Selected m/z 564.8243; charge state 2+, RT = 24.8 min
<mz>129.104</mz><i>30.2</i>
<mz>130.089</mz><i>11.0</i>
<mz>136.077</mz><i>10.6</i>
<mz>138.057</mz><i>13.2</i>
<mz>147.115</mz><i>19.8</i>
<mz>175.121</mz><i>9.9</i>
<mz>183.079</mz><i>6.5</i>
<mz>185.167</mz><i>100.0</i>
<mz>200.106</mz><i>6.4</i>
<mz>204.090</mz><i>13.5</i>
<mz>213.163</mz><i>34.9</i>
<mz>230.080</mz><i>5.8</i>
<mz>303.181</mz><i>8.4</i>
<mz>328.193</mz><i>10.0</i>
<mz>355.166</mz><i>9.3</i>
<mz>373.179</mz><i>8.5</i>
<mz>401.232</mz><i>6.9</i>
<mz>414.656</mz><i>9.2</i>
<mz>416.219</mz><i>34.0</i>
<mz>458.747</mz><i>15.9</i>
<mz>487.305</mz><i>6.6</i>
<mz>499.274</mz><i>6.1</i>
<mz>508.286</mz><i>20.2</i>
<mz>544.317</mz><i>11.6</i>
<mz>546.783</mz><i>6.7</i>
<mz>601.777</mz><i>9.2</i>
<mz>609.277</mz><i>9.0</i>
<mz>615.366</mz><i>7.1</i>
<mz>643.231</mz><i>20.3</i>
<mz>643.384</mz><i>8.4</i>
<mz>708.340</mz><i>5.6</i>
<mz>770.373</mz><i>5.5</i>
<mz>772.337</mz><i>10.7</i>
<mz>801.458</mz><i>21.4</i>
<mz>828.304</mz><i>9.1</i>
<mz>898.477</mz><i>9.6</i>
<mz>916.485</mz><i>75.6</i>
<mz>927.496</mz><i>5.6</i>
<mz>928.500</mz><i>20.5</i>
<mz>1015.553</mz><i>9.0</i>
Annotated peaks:
* 147.115 = y1
* 416.219 = y4
* 544.317 = y5
* 643.384 = y6
* 801.458 = y8
* 401.232 = y8(2+)
* 916.485 = y9
* 458.747 = y9(2+)
* 1015.553 = y10
* 508.286 = y10(2+)
* 213.163 = b2
* 328.193 = b3
* 129.104 = y1-H2O
* 130.089 = y1-NH3
* 898.477 = y9-H2O
* 499.274 = y10-H2O(2+)
* 185.167 = a2
* 373.179 = int(VDGT)
Suggested sequence: IVDGTVKPGDK, confident
Molecular formula: C49H85N13O17
Theoretical neutral mass: 1127.6186 Da
Precursor mass error: +13.6 ppm
Share of listed intensity explained: 67%
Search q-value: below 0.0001
Source protein: Elongation factor 4 (lepA, A0A2R7ZZX2)
Residues: 221-231
Neutral mass: 1127.634 Da

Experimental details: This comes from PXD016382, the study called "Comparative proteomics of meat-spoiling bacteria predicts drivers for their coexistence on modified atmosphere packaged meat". Sample details: material: bacterial cells; medium: meat simulation medium; time: exponential growth phase. Proteolytic enzyme: trypsin. Acquired on Q Exactive HF-X with HCD.